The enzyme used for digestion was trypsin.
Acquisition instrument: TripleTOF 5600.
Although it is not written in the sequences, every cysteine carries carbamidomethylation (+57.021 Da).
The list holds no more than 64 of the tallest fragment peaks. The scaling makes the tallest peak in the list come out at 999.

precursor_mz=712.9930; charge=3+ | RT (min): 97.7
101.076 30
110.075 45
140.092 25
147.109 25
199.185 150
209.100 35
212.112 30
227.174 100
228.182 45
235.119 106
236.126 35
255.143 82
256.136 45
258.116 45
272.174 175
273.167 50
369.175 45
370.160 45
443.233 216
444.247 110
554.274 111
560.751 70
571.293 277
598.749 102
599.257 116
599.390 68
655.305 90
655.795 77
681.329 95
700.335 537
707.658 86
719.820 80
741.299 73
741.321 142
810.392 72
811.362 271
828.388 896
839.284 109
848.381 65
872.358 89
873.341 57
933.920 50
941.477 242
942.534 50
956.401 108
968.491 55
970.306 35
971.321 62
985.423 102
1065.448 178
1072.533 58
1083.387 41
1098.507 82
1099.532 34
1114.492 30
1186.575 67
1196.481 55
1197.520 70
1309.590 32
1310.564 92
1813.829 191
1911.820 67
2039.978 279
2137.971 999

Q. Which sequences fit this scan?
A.
1. ILPHAHS[Phospho]DNMIQEQGNPR, probability 99%

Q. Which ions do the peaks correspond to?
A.
227.174 b2+
235.119 int(PH)
255.143 y2-NH3+
272.174 y2+
443.233 y4+
554.274 y5-NH3+
571.293 y5+
598.749 b10++
700.335 y6+
810.392 y7-H2O+
811.362 y7-NH3+
828.388 y7+
941.477 y8+
1065.448 b9+
1072.533 y9+
1098.507 b10-H3PO4+
1186.575 y10+
1196.481 b10+
1309.590 b11+

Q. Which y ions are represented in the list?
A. y2, y4, y5, y6, y7, y8, y9 and y10.